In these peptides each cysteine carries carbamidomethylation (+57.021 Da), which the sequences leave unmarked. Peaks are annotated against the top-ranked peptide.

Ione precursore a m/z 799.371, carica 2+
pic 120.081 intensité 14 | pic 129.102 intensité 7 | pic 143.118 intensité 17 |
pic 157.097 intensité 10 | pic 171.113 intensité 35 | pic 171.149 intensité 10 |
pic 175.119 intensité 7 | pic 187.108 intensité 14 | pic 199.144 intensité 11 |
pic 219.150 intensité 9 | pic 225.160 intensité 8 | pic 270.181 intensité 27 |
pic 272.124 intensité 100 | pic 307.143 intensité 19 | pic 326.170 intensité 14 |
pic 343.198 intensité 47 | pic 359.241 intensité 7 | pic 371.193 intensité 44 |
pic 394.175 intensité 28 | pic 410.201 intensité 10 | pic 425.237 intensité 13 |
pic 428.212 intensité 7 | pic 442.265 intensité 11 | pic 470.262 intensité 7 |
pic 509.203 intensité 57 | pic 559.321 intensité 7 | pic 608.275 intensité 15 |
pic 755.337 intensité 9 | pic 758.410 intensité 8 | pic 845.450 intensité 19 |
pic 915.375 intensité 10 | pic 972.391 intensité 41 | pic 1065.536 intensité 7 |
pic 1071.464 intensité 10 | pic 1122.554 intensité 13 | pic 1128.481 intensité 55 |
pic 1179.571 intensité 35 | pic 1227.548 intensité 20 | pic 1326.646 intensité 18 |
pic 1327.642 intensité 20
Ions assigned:
m/z 307.143: y2 +CK
m/z 394.175: y3 +S
m/z 509.203: y4 +N[Deamidated]
m/z 608.275: y5 +V
m/z 755.337: y6 +F
m/z 915.375: y7 +C
m/z 972.391: y8 +G
m/z 1071.464: y9 +V
m/z 1128.481: y10 +G
m/z 1227.548: y11 +V
m/z 157.097: b2 +VG
m/z 272.124: b3 +D
m/z 371.193: b4 +V
m/z 470.262: b5 +V
m/z 129.102: a2
m/z 343.198: a4
m/z 442.265: a5
m/z 171.149: internal-VV-CO
m/z 199.144: internal-VV
m/z 120.081: imm(F)
Match: VGDVVGVGCFVN[Deamidated]SCK (99%)
Molecular formula: C67H108N18O23S2; Theoretical neutral mass: 1596.7276 Da; Backbone bonds with an ion: 12 of 14; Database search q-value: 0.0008

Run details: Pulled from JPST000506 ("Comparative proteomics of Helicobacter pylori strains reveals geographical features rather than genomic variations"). Conditions of this sample: organism: Helicobacter pylori. Enzyme: trypsin.